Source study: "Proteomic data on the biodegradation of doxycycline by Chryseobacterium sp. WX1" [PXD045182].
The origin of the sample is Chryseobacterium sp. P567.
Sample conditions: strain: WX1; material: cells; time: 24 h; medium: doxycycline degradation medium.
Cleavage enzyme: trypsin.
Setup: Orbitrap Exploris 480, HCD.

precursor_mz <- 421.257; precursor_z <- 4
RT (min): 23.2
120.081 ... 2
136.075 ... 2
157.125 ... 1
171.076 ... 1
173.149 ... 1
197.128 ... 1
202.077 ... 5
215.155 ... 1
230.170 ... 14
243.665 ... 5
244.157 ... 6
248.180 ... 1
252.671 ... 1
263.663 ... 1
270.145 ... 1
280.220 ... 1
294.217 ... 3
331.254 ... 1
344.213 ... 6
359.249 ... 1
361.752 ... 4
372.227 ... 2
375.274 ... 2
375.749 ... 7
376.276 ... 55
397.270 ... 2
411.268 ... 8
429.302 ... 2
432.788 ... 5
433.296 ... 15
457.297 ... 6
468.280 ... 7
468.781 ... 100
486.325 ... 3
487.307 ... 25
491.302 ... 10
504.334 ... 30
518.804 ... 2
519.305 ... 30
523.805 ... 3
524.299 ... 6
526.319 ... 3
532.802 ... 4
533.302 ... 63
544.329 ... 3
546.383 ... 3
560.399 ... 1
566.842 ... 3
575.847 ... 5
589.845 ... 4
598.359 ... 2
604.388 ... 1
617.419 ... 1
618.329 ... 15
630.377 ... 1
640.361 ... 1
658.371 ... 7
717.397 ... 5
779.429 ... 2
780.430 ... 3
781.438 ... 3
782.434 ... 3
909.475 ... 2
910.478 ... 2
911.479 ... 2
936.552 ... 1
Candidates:
#1 [TMT6plex]-K[TMT6plex]YADELQK[TMT6plex]: 0.99
PTMs: a TMT 6/10/11-plex tag on the N-terminus, a TMT 6/10/11-plex tag on K1 and a TMT 6/10/11-plex tag on K8 | Molecular formula: C68[13C]12H131N14[15N]3O21 | Explained intensity: 63% | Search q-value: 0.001 | Precursor neutral mass: 1680.999 Da | Residues whose order the peaks leave open: none
Assignments: imm. Y (136.08), intact tag (230.17), y2-NH3++ (244.16), y2++ (252.67), b1++ (294.22), y1-NH3 (359.25), b2++ (375.75), y1 (376.28), b3++ (411.27), b4++ (468.78), y2-H2O (486.33), y2-NH3 (487.31), y2 (504.33), b5-H2O++ (524.30), b5++ (533.30), b6++ (589.85), y3 (617.42), b4 (936.55)